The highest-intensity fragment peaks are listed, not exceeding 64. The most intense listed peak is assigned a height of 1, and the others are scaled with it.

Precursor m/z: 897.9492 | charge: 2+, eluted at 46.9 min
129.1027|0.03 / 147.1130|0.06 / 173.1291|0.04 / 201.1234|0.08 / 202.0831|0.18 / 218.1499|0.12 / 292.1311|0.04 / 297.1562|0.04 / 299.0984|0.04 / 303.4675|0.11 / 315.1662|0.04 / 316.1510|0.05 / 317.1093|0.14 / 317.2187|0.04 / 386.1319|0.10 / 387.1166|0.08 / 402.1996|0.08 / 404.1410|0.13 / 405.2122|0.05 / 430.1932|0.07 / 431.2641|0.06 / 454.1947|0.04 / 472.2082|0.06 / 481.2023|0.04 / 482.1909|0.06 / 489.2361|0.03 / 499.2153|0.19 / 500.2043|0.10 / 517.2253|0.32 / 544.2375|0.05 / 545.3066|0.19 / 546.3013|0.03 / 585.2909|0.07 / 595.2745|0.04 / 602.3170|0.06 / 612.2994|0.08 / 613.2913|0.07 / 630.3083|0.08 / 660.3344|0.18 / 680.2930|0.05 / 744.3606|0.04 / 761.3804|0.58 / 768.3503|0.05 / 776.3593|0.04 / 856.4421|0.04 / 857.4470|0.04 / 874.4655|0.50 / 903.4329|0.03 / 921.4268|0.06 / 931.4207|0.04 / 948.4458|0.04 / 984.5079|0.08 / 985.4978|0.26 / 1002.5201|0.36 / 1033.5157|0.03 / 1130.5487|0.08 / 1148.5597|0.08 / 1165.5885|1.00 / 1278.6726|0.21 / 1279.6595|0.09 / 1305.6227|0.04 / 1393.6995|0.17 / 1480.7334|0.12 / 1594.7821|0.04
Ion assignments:
- y1, 147.1130
- y2, 218.1499
- y3, 317.2187
- y4, 431.2641
- y5, 545.3066
- y6, 660.3344
- y7, 761.3804
- y8, 874.4655
- y9, 1002.5201
- y10, 1165.5885
- y11, 1278.6726
- y12, 1393.6995
- y13, 1480.7334
- y14, 1594.7821
- b2, 201.1234
- b3, 315.1662
- b4, 402.1996
- b5, 517.2253
- b6, 630.3083
- b8, 921.4268
- y1-H2O, 129.1027
- y7-NH3, 744.3606
- y8-NH3, 857.4470
- y9-H2O, 984.5079
- y9-NH3, 985.4978
- y10-NH3, 1148.5597
- b3-H2O, 297.1562
- b5-H2O, 499.2153
- b5-NH3, 500.2043
- b6-H2O, 612.2994
- b6-NH3, 613.2913
- b8-H2O, 903.4329
- a2, 173.1291
- a6, 602.3170
- internal SN, 202.0831
- internal YQ, 292.1311
- internal NSD-H2O, 299.0984
- internal SDI, 316.1510
- internal NSD, 317.1093
- internal SNSD, 404.1410
- internal IYQ, 405.2122
- internal NSDI, 430.1932
Call: LSNSDIYQLTDNNVAK
Reliability: 99%
Modifications: none | Molecular formula: C76H123N21O29 | Calculated mass: 1793.8796 Da | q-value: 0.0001 | Precursor neutral mass: 1793.884 Da | Order taken from the database: L1-S2

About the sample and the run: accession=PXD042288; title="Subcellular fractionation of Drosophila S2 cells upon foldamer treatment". Taxonomy: Drosophila melanogaster. Conditions of this sample: material: cultured cells; medium: Schneider's Drosophila medium; time: 48 h. The protease used was trypsin. Mass spectrometer: Q Exactive HF. Fragmentation method: HCD.